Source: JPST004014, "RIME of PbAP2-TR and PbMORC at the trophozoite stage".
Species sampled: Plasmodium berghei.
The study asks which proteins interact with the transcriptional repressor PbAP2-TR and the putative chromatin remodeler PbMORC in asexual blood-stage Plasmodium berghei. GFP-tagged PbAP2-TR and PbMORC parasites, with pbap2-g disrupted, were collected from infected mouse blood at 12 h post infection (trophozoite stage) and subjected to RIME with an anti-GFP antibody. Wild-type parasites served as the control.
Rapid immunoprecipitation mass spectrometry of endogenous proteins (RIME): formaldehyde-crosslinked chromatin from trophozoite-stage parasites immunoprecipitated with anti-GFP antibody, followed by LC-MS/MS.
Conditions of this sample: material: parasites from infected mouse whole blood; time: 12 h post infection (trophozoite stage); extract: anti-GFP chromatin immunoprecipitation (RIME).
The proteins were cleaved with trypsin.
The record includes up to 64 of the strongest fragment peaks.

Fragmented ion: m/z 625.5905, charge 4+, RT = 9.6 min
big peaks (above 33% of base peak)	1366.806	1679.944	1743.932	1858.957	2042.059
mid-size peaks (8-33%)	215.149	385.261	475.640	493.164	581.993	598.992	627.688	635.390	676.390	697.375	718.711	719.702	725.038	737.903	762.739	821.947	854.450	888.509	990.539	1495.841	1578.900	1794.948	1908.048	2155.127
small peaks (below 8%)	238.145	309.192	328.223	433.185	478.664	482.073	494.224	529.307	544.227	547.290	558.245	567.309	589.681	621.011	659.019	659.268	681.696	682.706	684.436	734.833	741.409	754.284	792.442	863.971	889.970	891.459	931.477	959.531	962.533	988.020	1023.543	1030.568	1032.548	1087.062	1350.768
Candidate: TLIEALDTM[Oxidation]EPPKRPYDKPLR
Est. probability: 0.90
Modifications: oxidation on M9
Molecular formula: C111H183N29O34S
Theoretical neutral mass: 2498.3203 Da
Precursor mass error: +5.0 ppm
Cleavages seen: 10 of 20
Source protein: Elongation factor 1-alpha (EF-1alpha, A0A1D3SCT1)
Species: Plasmodium berghei
Precursor neutral mass: 2498.333 Da
Order not shown by the fragments: T1-I3, A5-L6, P12-R14, P15-K18, P19-R21
Interpreted peaks: b3 = 328.223, y3 = 385.261, internal-DTM[Oxidation]E = 493.164, y14(3+) = 581.993, y10(2+) = 635.390, y17(3+) = 681.696, y13(2+) = 821.947, y14-NH3(2+) = 863.971, y7 = 888.509, y11 = 1366.806, y12 = 1495.841, y14-CH4SO = 1679.944, y14 = 1743.932, y15 = 1858.957, y16-CH4SO = 1908.048, y18-NH3 = 2155.127